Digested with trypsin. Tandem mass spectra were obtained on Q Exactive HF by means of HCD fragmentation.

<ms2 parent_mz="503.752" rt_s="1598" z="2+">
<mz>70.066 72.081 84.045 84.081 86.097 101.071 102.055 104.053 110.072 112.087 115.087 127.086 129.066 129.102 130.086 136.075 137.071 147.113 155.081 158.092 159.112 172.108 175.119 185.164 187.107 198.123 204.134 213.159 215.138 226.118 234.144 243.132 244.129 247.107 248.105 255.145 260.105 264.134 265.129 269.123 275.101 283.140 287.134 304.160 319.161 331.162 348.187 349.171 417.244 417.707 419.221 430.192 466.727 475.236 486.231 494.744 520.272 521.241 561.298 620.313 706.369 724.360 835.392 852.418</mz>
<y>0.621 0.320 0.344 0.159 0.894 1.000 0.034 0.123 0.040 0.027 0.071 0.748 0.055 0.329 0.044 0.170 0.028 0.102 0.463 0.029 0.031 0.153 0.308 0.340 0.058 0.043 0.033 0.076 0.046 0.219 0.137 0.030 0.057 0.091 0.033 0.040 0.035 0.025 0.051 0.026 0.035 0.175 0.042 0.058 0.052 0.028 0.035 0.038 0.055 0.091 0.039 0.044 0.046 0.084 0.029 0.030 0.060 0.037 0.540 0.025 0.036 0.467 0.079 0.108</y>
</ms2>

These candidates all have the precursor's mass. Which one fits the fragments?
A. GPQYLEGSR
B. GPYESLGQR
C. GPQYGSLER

C
A count of matched b and y ions gives 7 for A, 4 for B and 9 for C.

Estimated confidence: 99%
Fragment ions: [(101.07, "immonium Q"), (86.10, "immonium L/I"), (127.09, "a2+"), (70.07, "immonium P"), (561.30, "y5+"), (724.36, "y6+"), (155.08, "b2+"), (84.05, "immonium E-H2O"), (175.12, "y1+"), (226.12, "int PQ"), (283.14, "b3+"), (136.08, "immonium Y"), (852.42, "y7+"), (417.71, "y7-H2O++"), (475.24, "y8++"), (835.39, "y7-NH3+"), (304.16, "y2+"), (244.13, "y4-NH3++"), (417.24, "y3+"), (265.13, "b3-H2O+"), (215.14, "int LE-CO"), (466.73, "y8-NH3++"), (198.12, "int PQ-CO"), (287.13, "y2-NH3+"), (255.15, "a3+"), (102.06, "immonium E"), (494.74, "prec-H2O++"), (243.13, "int LE"), (158.09, "y1-NH3+"), (137.07, "b2-H2O+"), (112.09, "immonium R-NH3")]